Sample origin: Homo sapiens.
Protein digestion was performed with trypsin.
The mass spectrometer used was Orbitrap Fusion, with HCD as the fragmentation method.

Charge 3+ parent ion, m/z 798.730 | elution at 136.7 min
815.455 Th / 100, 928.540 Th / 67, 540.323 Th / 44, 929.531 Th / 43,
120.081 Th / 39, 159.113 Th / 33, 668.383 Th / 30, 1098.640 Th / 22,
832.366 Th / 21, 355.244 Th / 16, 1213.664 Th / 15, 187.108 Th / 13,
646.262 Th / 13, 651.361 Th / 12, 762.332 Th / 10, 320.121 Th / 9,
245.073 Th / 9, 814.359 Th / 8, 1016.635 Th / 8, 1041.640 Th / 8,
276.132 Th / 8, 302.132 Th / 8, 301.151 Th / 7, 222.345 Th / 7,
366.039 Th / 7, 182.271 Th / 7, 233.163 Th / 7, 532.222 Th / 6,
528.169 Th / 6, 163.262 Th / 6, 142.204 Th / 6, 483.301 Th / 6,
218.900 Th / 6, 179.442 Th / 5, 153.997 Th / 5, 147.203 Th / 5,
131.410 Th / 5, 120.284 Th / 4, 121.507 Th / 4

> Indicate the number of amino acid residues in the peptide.
22 amino acid residues.

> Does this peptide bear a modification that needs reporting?
Yes, the peptide is modified: a heavy SILAC label on K22.

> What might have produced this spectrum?
1) SVDETTQAMAFDGIIFQGQSLK[Label:13C(6)15N(2)] (confident)

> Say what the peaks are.
355.24 y3
483.30 y4
540.32 y5
668.38 y6
815.46 y7
928.54 y8
1098.64 y10
1213.66 y11
187.11 b2
302.13 b3
532.22 b5
832.37 b8
651.36 y6-NH3
814.36 b8-H2O
159.11 a2
276.13 int. FQ
301.15 int. TQA
320.12 int. FDG
120.08 imm. F

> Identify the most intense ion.
The ion at m/z 815.455 is y7, corresponding to the last 7 residues (FQGQSLK), charge 1+.

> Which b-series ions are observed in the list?
b2, b3, b5 and b8.

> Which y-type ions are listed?
y3, y4, y5, y6, y7, y8, y10 and y11.

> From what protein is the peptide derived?
Splicing factor U2AF 65 kDa subunit (U2AF2, P26368), residues 204 to 225.